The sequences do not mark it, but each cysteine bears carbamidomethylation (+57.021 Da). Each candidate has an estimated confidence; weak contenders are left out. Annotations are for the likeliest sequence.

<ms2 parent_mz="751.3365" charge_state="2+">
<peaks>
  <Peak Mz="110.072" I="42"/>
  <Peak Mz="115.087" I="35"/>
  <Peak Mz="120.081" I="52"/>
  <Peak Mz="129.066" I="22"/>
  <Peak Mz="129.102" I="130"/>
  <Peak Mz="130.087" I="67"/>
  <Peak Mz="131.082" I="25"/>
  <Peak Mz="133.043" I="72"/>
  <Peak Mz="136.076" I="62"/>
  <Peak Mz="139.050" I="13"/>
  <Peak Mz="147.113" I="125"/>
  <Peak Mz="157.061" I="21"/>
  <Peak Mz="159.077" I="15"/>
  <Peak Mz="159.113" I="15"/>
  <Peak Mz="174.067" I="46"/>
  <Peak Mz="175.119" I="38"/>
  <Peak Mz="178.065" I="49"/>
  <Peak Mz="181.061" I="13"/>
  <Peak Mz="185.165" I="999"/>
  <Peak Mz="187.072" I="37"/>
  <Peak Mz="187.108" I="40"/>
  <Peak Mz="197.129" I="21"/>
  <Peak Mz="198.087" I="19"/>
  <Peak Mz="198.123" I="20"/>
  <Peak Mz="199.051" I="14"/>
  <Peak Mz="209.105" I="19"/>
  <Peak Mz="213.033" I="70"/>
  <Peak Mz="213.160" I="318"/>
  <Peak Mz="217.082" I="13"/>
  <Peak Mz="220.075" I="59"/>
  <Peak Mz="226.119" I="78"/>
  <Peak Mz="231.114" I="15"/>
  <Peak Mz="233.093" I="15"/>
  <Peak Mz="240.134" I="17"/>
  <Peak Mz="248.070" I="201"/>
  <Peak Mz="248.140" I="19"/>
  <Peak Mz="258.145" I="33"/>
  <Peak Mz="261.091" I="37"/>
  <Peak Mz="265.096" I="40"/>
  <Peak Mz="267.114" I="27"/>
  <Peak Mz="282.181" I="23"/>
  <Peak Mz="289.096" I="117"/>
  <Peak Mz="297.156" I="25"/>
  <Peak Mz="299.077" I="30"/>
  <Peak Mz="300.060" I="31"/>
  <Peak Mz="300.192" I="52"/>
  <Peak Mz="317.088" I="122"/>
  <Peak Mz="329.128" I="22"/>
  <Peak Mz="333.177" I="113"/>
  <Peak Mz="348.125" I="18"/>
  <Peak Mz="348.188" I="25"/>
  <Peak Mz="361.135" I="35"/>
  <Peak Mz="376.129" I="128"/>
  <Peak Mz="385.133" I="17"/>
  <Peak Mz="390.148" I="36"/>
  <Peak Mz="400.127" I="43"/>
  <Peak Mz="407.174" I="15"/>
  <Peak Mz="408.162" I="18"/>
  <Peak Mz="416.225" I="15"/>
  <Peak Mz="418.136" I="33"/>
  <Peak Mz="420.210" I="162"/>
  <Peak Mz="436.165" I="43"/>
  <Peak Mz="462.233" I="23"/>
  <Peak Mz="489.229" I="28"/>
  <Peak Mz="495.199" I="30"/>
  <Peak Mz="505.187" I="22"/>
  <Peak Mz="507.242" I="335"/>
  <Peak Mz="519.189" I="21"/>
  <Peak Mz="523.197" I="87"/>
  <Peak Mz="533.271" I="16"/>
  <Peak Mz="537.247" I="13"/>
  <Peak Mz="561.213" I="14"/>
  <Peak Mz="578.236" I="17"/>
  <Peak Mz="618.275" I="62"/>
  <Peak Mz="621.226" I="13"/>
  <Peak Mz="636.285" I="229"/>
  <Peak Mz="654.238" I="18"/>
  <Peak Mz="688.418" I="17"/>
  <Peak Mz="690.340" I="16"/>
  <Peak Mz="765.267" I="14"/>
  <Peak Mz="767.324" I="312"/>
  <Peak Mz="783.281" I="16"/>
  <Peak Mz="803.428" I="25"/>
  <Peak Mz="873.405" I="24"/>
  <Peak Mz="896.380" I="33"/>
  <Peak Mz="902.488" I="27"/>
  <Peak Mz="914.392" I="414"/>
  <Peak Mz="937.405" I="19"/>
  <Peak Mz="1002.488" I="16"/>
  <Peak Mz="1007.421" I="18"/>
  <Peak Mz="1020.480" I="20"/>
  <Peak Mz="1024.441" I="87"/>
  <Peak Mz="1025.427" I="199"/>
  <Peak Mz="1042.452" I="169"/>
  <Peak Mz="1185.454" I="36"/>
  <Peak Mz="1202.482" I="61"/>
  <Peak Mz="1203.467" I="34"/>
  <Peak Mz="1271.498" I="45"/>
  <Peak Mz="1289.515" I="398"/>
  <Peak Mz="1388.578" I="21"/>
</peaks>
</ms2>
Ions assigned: y1 +K (147.113), y3 +GE (333.177), y4 +S (420.210), y5 +S (507.242), y6 +E (636.285), y7 +M (767.324), y8 +F (914.392), y9 +Q (1042.452), y10 +C (1202.482), y11 +S (1289.515), y12 +V (1388.578), b2 +LV (213.160), b3 +S (300.192), y1-18 (129.102), y1-17 (130.087), y2-18 (258.145), y5-18 (489.229), y6-18 (618.275), y8-18 (896.380), y9-18 (1024.441), y9-17 (1025.427), y10-17 (1185.454), y11-18 (1271.498), b3-18 (282.181), a2 (185.165), internal GE-28 (159.077), internal VS-28 (159.113), internal GE (187.072), internal VS (187.108), internal ES (217.082), internal SC-28 (220.075), internal SC (248.070), internal ME (261.091), internal CQ (289.096), internal MES (348.125), internal ESSG (361.135), internal SCQ (376.129), internal FME-18 (390.148), internal QFM (407.174), internal FME (408.162), internal CQF (436.165), internal SCQF (523.197), immonium F (120.081), immonium C(cam) (133.043)
Call: LVSCQFMESSGEK
Chance of being right: 0.99
PTMs: only the fixed ones
Molecular formula: C62H100N16O23S2
Calculated mass: 1500.6589 Da
Backbone bonds with an ion: 11 of 12
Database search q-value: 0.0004
Measured neutral mass: 1500.658 Da
Stretches of unproven order: G11-E12

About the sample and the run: Species in the dataset: Spodoptera frugiperda and Trichoplusia ni. The sample: strain: Sf21; material: cells; extract: tryptic peptides, high pH reversed-phase prefractionated; method: MaxQuant Andromeda peak list, HCD FTMS. Enzyme used for proteolysis: trypsin. Fragment m/z values are singly charged equivalents where a charge could be assigned, and as recorded otherwise.